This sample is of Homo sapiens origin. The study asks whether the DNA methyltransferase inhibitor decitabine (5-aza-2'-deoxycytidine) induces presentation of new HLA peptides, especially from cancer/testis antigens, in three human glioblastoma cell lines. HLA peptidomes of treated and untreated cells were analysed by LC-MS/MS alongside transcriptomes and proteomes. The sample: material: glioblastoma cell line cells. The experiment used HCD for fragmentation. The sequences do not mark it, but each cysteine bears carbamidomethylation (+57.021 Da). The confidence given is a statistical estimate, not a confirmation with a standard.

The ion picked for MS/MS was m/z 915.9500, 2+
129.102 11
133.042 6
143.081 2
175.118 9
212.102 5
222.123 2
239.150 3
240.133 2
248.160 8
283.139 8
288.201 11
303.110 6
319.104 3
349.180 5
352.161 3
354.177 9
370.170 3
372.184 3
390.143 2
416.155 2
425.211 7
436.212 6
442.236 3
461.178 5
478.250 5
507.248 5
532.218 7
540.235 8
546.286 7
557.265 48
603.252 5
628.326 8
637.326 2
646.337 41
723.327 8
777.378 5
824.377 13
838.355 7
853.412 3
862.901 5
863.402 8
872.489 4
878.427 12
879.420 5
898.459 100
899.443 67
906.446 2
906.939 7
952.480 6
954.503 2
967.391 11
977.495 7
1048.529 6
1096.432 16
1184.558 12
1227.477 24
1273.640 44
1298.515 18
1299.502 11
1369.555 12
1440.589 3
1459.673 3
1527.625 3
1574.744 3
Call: KQNADPQAVTMPATETK via the M+1 peak
How sure: strong, 90%
Modified residues: none; Monoisotopic mass: 1828.8989 Da; Source protein: Melanoma-associated antigen D2 (MAGED2, Q9UNF1); Protein's organism: Homo sapiens
Assignments: {"248.160": "y2 +TK", "478.250": "y4 +TE", "646.337": "y6 +PA", "777.378": "y7 +M", "878.427": "y8 +T", "977.495": "y9 +V", "1048.529": "y10 +A", "1273.640": "y12 +PQ", "637.326": "y12(2+)", "442.236": "b4", "557.265": "b5 +D", "853.412": "b8 +PQA", "952.480": "b9 +V", "1184.558": "b11 +TM", "129.102": "y1-H2O", "628.326": "y6-H2O", "239.150": "b2-H2O", "240.133": "b2-NH3", "354.177": "b3-NH3", "425.211": "b4-NH3", "540.235": "b5-NH3", "906.446": "p-H2O(2+)", "906.939": "p-NH3(2+)"}